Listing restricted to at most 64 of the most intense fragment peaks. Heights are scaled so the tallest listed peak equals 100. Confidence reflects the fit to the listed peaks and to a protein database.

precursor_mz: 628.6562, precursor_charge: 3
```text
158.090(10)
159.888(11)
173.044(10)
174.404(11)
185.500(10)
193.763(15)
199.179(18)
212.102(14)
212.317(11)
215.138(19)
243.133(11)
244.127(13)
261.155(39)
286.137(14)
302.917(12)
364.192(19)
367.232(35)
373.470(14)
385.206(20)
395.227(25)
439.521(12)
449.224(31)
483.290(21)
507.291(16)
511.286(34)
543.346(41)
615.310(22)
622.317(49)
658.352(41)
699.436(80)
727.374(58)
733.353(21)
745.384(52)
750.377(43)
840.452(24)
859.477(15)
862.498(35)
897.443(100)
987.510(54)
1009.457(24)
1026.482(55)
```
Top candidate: [Carbamidomethyl]-LPSGVFSLEFQDFVNK [70%]
Neutral mass: 1882.947 Da
Marked peaks:
- y2, 261.155
- y4, 507.291
- y5, 622.317
- y6, 750.377
- y7, 897.443
- y7++, 449.224
- y8, 1026.482
- b5, 511.286
- b6, 658.352
- b7, 745.384
- b9, 987.510
- y2-NH3, 244.127
- y6-NH3, 733.353
- y8-NH3, 1009.457
- b7-H2O, 727.374
- b8-H2O, 840.452
- a5, 483.290
- internal LE-CO, 215.138
- internal LE, 243.133

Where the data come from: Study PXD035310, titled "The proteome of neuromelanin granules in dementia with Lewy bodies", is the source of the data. Sample: Homo sapiens. Enzyme: trypsin. Instrument used: Orbitrap Fusion Lumos. Fragmentation used: HCD.